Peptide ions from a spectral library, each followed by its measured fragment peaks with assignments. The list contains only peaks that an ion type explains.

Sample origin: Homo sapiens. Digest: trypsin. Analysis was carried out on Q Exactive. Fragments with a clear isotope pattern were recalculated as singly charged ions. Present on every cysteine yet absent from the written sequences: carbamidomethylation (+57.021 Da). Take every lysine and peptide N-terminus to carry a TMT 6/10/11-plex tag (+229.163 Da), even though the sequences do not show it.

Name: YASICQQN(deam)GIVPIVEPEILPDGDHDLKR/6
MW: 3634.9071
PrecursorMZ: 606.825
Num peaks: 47
133.043 7 imm(C(cam))
175.119 4 y1
183.149 15 internal-PI-CO
197.129 3 internal-VP
199.108 9 internal-EP-CO
211.144 12 internal-PI
227.103 23 internal-EP
229.118 2 internal-VE
230.170 7 cleaved tag
286.139 3 internal-N(deam)GI
289.097 6 internal-CQ
310.212 7 internal-IVP
340.187 15 internal-PEI
365.238 2 a1
393.233 6 b1
439.255 7 internal-PIVE
453.270 3 internal-PEIL
464.271 11 b2
523.308 4 a3
533.293 9 b3-H2O
551.303 39 b3
636.393 8 a4
637.221 3 internal-PDGDHD
645.460 15 y3
646.376 10 b4-H2O
664.387 35 b4
665.346 2 internal-PIVEPE
760.487 3 y4
796.422 5 a5
824.417 23 b5
897.547 42 y5
924.484 2 a6
952.476 11 b6
1052.575 2 y7-NH3
1069.596 39 y7
1080.534 10 b7
1184.622 15 y8
1235.555 2 b9-NH3
1252.583 12 b9
1263.659 12 y9-H2O
1281.675 100 y9
1365.667 4 b10
1394.758 19 y10
1464.739 3 b11
1507.844 9 y11
1636.886 5 y12
1733.939 15 y13
Chance of being right: 95%